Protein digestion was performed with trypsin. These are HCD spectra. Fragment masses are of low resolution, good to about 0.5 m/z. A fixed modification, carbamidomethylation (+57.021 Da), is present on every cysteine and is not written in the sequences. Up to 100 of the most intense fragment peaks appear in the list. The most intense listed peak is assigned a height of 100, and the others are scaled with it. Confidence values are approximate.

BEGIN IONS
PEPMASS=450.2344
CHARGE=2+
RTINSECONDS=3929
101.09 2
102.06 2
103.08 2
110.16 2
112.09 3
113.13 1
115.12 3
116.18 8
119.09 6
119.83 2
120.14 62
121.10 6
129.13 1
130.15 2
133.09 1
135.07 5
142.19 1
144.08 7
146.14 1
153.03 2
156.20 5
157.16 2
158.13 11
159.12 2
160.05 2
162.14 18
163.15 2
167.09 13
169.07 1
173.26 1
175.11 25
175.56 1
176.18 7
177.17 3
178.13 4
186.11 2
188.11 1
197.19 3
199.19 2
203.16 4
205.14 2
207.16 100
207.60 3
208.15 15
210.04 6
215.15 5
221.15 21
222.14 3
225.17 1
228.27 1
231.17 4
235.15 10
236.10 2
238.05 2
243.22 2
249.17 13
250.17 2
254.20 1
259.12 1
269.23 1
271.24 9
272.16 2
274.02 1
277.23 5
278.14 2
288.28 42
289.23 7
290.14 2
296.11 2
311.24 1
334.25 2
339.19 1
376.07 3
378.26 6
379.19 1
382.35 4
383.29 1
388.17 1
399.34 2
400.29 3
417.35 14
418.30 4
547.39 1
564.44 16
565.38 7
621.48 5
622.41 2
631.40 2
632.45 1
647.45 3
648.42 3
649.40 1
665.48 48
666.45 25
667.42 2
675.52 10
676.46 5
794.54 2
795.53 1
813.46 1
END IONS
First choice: SFTFELR
P(correct): 99%
Other possibilities: -
Chemical formula: C42H62N10O12
Calculated mass: 898.4549 Da
Bonds covered: 5 of 6
Measured neutral mass: 898.454 Da
Peak identities:
y1	175.11
y2	288.28
y3	417.35
y4	564.44
y5	665.48
b2	235.15
y1-NH3	158.13
y2-NH3	271.24
y3-H2O	399.34
y3-NH3	400.29
y5-H2O	647.45
y5-NH3	648.42
a2	207.16
imm(F)	120.14
y3 13C	418.30
y4 13C	565.38
y5-NH3 13C	649.40
y5 13C	666.45